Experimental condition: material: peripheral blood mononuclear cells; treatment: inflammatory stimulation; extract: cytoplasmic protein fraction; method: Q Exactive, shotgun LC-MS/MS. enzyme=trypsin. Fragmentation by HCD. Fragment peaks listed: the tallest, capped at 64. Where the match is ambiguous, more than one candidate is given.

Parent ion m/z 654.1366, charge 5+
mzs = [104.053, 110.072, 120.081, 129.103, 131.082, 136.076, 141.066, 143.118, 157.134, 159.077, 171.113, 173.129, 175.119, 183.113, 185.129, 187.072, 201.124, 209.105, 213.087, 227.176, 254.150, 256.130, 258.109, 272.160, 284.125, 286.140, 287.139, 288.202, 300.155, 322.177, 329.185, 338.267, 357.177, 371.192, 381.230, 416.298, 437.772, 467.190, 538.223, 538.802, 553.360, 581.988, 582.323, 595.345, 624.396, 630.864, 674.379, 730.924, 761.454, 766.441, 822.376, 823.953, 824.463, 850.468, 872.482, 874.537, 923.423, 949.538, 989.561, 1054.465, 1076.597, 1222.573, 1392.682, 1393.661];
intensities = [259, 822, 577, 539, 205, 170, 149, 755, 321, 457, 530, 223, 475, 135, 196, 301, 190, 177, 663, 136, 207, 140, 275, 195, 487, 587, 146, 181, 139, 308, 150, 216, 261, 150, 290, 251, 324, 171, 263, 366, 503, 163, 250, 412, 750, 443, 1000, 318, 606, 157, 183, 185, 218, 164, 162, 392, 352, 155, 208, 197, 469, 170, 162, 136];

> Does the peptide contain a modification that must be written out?
Yes. Reportable: deamidation on N17.

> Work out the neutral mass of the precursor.
Mass (neutral) 3265.647 Da, computed as (m/z − 1.00728) × 5.

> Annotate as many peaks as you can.
104.053 M immonium, 110.072 H immonium, 131.082 int SA-CO, 141.066 int SA-H2O, 143.118 a2, 157.134 int AL-CO, 159.077 int SA, 171.113 b2, 173.129 int LS-CO, 175.119 y1, 183.113 int LS-H2O, 185.129 int AL, 187.072 int AD, 201.124 int LS, 209.105 int AH, 213.087 int PN[Deamidated], 254.150 int ALS-H2O, 258.109 int ADA, 272.160 int ALS, 284.125 int PN[Deamidated]A, 286.140 b3, 288.202 y2, 300.155 int DAL, 329.185 a4, 357.177 b4, 371.192 int ADAL, 381.230 y6(2+), 416.298 y3, 437.772 y7(2+), 467.190 int HVDD, 538.802 y9(2+), 553.360 y4, 581.988 y16(3+), 582.323 y16(3+)+i, 595.345 y10(2+), 624.396 y5, 630.864 y11(2+), 674.379 y12(2+), 730.924 y13(2+), 761.454 y6, 766.441 y14(2+), 823.953 y15(2+), 872.482 y16(2+), 874.537 y7, 989.561 y8, 1076.597 y9, 1392.682 b14

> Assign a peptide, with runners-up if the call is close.
VADALTNAVAHVDDMPN[Deamidated]ALSALSDLHAHKLR (98%)

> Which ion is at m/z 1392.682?
Peak m/z 1392.682 -> b14: the first 14 residues (VADALTNAVAHVDD), charge 1+.